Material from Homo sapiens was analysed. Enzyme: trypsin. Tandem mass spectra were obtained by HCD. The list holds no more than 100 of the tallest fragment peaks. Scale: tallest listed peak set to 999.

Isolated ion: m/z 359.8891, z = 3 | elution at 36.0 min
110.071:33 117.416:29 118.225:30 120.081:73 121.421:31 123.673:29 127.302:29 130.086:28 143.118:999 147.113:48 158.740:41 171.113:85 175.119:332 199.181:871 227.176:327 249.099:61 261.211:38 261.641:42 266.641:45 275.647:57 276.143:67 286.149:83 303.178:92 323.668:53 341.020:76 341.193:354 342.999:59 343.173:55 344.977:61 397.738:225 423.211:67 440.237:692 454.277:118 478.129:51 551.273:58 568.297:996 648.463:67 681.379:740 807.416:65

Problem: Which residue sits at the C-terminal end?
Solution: R = arginine.

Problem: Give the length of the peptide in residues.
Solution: Residue count: 9.

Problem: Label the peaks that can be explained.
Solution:
  175.12 y1 +R
  303.18 y2 +Q
  440.24 y3 +H
  568.30 y4 +Q
  681.38 y5 +I
  341.19 y5^2+
  397.74 y6^2+ +L
  454.28 y7^2+ +L
  171.11 b2 +GL
  286.15 y2-NH3
  423.21 y3-NH3
  551.27 y4-NH3
  143.12 a2
  199.18 int LL-CO
  227.18 int LL
  110.07 imm H

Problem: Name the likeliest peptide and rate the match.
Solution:
#1 GLLLIQHQR [very strong]

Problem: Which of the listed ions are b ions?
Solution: b2.

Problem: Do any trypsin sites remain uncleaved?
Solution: No site was missed.